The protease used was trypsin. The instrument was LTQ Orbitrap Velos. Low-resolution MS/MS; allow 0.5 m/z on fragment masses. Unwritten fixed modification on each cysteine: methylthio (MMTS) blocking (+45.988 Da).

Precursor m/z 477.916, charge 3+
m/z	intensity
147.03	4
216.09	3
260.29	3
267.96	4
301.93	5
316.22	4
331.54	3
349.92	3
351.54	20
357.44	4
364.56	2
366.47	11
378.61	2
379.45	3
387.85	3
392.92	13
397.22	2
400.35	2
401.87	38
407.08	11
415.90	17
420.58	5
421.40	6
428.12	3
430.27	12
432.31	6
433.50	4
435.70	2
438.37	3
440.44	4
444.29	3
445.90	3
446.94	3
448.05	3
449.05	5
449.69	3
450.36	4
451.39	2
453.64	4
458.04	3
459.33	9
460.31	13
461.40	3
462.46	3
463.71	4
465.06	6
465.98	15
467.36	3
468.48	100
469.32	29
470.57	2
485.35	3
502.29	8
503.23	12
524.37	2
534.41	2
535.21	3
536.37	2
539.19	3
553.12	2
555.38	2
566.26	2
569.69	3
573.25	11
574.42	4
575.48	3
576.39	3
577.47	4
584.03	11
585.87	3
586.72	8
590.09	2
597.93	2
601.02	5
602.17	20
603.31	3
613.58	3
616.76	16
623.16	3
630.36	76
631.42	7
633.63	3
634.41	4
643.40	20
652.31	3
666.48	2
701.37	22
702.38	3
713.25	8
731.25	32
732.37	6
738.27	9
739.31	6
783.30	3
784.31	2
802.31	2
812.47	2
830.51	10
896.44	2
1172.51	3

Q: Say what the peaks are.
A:
y6	630.36
b9++	401.87
b8	731.25
y7	701.37
b7	602.17
b14++ or y13-H2O++	643.40
y7++	351.54
y8++	415.90
b11++	465.98
b9-H2O++	392.92
b6	503.23
b10++	430.27
y5	573.25
b8++	366.47
y8	830.51
y4	502.29
y6 isotope	631.42
b8 isotope	732.37
y5 isotope	574.42
y1	147.03
y13++	652.31
b3	216.09
b7 isotope	603.31
y7 isotope	702.38
b13	1172.51
b9	802.31

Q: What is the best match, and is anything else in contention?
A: AGSSEAVEAGAELLK 99%

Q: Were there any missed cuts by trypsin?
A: No missed cleavages.